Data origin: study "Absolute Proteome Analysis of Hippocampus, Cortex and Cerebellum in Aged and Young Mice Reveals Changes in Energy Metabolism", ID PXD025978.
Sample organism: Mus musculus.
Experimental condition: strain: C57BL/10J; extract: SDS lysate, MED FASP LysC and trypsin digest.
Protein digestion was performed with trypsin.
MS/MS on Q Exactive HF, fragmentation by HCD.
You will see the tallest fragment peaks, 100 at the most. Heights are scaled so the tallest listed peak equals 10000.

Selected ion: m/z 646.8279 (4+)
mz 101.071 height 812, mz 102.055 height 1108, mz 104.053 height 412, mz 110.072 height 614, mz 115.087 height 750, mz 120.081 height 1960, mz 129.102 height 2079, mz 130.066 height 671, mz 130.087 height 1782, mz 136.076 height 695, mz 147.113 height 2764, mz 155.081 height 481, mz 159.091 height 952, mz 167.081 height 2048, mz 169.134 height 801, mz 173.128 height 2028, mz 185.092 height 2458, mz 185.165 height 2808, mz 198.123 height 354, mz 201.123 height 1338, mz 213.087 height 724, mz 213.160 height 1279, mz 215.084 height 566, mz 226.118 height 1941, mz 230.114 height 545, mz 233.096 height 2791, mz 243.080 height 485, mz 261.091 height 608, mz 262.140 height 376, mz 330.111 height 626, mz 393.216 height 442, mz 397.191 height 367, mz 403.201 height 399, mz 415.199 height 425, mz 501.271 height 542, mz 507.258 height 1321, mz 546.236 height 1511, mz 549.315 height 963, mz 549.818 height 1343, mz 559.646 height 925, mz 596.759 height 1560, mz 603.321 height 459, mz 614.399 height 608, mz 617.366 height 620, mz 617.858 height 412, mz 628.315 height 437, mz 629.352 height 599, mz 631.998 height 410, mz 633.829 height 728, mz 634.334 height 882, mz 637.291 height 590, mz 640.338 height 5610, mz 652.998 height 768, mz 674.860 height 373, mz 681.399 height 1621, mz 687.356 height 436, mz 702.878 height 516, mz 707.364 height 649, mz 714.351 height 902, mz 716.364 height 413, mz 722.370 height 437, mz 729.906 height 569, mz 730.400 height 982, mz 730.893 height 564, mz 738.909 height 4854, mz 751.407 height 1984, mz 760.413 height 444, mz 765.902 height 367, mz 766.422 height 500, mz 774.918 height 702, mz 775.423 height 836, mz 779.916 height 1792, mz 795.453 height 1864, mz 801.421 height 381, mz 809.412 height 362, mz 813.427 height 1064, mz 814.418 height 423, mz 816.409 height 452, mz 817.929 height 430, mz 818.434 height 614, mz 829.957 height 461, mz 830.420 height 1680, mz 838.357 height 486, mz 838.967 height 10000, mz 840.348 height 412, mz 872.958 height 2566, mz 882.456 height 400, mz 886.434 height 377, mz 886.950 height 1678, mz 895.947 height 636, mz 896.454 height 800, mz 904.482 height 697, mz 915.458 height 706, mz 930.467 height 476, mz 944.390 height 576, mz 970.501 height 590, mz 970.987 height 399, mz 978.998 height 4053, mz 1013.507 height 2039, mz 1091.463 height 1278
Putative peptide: LVCSPQPDWGPFLAQHRGERYK - highly likely
Molecular formula: C117H174N34O31S
Calculated mass: 2583.2805 Da
Error: +0.8 ppm
Bonds covered: 10 of 21
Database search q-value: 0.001
Taxon: Mus musculus
Measured neutral mass: 2583.282 Da
Stretches of unproven order: L1-V2, C3-S4, P5-Q6, L13-Y21
Peak assignments: y1 = 147.113 | y10(2+) = 629.352 | y11(2+) = 702.878 | y12(2+) = 751.407 | y12(3+) = 501.271 | y13(2+) = 779.916 | y14(2+) = 872.958 | y15(2+) = 930.467 | y16(2+) = 978.998 | y16(3+) = 652.998 | b2 = 213.160 | b4 = 403.201 | b6 = 628.315 | y1-H2O = 129.102 | y1-NH3 = 130.087 | y5-H2O = 634.334 | b7-H2O = 707.364 | a2 = 185.165 | imm. Q = 101.071 | imm. E = 102.055 | imm. H = 110.072 | imm. F = 120.081 | imm. Y = 136.076 | imm. W = 159.091